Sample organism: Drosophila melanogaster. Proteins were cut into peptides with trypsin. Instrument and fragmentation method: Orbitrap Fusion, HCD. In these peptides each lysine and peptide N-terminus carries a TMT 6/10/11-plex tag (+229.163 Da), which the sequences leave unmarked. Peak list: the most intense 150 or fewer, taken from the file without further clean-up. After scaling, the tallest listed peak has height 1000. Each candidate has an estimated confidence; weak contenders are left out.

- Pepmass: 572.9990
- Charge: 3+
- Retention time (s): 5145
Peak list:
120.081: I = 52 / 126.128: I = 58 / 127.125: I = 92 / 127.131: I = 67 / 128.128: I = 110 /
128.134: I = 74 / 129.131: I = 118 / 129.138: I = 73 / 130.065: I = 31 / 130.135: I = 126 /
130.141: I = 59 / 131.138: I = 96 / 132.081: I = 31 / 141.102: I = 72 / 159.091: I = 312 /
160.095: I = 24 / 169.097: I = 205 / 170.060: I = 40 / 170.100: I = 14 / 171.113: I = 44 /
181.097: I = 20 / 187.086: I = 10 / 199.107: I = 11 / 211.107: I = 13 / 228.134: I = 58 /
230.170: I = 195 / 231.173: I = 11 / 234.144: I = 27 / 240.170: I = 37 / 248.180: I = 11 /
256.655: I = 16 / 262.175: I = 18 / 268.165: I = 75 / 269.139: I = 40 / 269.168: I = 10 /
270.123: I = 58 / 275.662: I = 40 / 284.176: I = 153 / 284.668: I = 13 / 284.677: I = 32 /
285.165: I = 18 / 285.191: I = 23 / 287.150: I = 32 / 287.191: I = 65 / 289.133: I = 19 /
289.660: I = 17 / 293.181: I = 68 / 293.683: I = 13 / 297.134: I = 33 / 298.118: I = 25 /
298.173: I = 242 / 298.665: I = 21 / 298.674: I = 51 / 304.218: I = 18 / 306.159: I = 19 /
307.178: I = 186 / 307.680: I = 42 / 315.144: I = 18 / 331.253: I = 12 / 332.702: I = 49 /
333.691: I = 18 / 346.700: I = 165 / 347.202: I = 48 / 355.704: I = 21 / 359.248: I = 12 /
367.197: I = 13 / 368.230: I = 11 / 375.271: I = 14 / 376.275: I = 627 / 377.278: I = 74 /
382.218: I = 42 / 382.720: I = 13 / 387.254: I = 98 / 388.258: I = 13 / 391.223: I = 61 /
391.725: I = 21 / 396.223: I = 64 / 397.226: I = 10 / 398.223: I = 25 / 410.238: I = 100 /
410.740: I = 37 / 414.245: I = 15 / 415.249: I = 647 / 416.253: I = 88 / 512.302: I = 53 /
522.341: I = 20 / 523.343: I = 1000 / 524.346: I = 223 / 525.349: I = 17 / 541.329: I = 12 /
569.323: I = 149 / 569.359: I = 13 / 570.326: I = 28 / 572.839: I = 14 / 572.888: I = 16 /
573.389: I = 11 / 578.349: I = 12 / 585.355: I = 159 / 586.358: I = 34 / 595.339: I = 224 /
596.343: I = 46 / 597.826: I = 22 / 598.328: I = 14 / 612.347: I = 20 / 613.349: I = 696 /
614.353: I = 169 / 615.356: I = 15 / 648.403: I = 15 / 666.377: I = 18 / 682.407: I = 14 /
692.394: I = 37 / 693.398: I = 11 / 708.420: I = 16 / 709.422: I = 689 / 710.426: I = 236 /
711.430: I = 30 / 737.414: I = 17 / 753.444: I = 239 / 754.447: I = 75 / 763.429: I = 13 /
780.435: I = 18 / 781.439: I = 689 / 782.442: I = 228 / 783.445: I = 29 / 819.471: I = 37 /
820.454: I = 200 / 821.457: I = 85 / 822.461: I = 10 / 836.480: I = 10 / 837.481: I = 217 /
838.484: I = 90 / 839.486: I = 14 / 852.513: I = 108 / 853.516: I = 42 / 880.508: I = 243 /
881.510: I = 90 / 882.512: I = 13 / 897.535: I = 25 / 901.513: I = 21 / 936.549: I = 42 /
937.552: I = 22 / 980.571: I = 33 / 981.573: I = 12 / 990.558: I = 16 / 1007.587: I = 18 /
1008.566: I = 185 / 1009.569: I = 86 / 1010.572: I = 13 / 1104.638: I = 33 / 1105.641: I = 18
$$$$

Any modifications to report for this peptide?
No, none.

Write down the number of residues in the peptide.
A total of 11 residues.

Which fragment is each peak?
376.275 -> y1 +K; 523.343 -> y2 +F; 262.175 -> y2(2+); 709.422 -> y3 +W; 837.481 -> y4 +Q; 936.549 -> y5 +V; 1007.587 -> y6 +A; 1104.638 -> y7 +P; 287.191 -> b1 +G; 415.249 -> b2 +Q; 512.302 -> b3 +P; 613.349 -> b4 +T; 781.439 -> b6 +PA; 880.508 -> b7 +V; 1008.566 -> b8 +Q; 359.248 -> y1-17; 346.700 -> y3-17(2+); 819.471 -> y4-18; 820.454 -> y4-17; 398.223 -> b2-17; 595.339 -> b4-18; 692.394 -> b5-18; 763.429 -> b6-18; 990.558 -> b8-18; 387.254 -> a2; 585.355 -> a4; 753.444 -> a6; 852.513 -> a7; 980.571 -> a8; 141.102 -> PA-28 internal; 169.097 -> PA internal; 171.113 -> AV internal; 181.097 -> PT-18 internal; 199.107 -> PT internal; 228.134 -> VQ internal; 268.165 -> PAV internal; 287.150 -> QW-28 internal; 315.144 -> QW internal; 367.197 -> PTPA internal; 396.223 -> PAVQ internal; 120.081 -> immonium F; 159.091 -> immonium W; 230.170 -> whole tag; 126.128 -> reporter ion; 127.125 -> reporter ion; 127.131 -> reporter ion; 128.128 -> reporter ion; 128.134 -> reporter ion; 129.131 -> reporter ion; 129.138 -> reporter ion; 130.135 -> reporter ion; 130.141 -> reporter ion; 131.138 -> reporter ion; 160.095 -> immonium W isotope; 170.100 -> PA internal isotope; 231.173 -> whole tag isotope; 269.168 -> PAV internal isotope; 347.202 -> y3-17(2+) isotope; 377.278 -> y1 isotope; 388.258 -> a2 isotope; 397.226 -> PAVQ internal isotope; 416.253 -> b2 isotope; 524.346 -> y2 isotope; 525.349 -> y2 2nd isotope; 586.358 -> a4 isotope; 596.343 -> b4-18 isotope; 614.353 -> b4 isotope; 615.356 -> b4 2nd isotope; 693.398 -> b5-18 isotope; 710.426 -> y3 isotope; 711.430 -> y3 2nd isotope; 754.447 -> a6 isotope; 782.442 -> b6 isotope; 783.445 -> b6 2nd isotope; 821.457 -> y4-17 isotope; 822.461 -> y4-17 2nd isotope; 838.484 -> y4 isotope; 839.486 -> y4 2nd isotope; 853.516 -> a7 isotope; 881.510 -> b7 isotope; 882.512 -> b7 2nd isotope; 937.552 -> y5 isotope; 981.573 -> a8 isotope; 1009.569 -> b8 isotope; 1010.572 -> b8 2nd isotope; 1105.641 -> y7 isotope

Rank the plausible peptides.
- GQPTPAVQWFK (0.99)

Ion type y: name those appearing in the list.
y1, y2, y3, y4, y5, y6 and y7.

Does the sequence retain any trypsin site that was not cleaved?
There are none.